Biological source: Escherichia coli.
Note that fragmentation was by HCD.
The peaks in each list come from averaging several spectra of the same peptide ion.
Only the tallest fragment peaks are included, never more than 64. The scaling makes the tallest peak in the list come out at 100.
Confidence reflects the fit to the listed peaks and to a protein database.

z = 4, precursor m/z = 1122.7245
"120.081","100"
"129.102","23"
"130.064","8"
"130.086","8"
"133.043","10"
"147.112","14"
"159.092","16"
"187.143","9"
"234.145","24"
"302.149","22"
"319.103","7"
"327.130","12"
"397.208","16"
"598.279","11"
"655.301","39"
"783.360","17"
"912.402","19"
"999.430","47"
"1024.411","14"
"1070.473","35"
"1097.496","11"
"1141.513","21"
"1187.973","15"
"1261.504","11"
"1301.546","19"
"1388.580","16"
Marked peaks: F immonium (120.081), y1-H2O (129.102), y1-NH3 (130.086), C(cam) immonium (133.043), y1 (147.112), W immonium (159.092), y2 (234.145), int(SC(cam)A) (319.103), int(PDN) (327.130), y3 (397.208), y5 (598.279), y6 (655.301), y7 (783.360), y8 (912.402), y9 (999.430), b19++ (1024.411), y10 (1070.473), b10 (1097.496), y11 (1141.513), b12 (1301.546), y13 (1388.580)
Candidate: AKDGEHQTVMM(ox)GWTGDN(deam)GDPDNFFATLFSC(cam)AASEQGSNYSK (confidence 60%); else AKDGEHQTVM(ox)MGWTGDN(deam)GDPDNFFATLFSC(cam)AASEQGSNYSK (confidence 25%)
The site of the modification is ambiguous.
Protein: Dipeptide-binding protein (dppA, P23847) | Organism: Escherichia coli